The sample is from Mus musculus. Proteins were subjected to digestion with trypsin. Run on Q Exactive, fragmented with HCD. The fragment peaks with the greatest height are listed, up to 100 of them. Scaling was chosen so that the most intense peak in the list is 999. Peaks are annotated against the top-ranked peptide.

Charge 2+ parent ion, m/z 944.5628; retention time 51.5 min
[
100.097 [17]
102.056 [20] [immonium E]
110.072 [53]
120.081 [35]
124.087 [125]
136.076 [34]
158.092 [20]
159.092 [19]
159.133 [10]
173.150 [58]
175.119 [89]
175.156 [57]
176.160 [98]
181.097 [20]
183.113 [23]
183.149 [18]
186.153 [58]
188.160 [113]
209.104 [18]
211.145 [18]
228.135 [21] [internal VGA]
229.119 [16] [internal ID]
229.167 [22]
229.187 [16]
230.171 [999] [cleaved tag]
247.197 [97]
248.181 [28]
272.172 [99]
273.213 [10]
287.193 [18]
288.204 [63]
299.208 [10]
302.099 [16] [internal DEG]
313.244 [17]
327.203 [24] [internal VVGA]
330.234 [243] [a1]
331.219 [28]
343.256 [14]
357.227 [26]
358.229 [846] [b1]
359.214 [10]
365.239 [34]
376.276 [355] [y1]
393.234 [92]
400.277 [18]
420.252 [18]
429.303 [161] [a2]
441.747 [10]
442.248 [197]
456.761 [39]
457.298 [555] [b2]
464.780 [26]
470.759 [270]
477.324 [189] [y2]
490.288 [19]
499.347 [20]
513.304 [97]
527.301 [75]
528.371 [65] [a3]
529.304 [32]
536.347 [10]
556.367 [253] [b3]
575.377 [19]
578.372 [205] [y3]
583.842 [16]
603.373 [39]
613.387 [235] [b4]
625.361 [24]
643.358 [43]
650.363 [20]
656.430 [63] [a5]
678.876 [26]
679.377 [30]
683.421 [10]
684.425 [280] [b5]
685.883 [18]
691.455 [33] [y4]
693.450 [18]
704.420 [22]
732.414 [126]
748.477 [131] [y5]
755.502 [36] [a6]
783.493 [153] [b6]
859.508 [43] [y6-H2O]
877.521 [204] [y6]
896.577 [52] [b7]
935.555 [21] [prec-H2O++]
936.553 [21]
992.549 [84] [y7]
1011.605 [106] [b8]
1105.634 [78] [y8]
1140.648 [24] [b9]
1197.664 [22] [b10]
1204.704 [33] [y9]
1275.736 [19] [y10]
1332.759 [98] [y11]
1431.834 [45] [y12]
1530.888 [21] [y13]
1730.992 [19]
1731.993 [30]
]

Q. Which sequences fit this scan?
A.
  (+229.16)-QVVGAVIDEGLTTK(+229.16) (confidence 99%)

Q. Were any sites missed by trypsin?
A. None.

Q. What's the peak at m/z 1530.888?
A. It is y13 at m/z 1530.888: the last 13 residues (VVGAVIDEGLTTK), charge 1+.

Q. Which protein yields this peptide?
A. Uncharacterized protein C11orf98 homolog (Q9D937), residues 35 to 48; number of other genes with the same peptide: 2.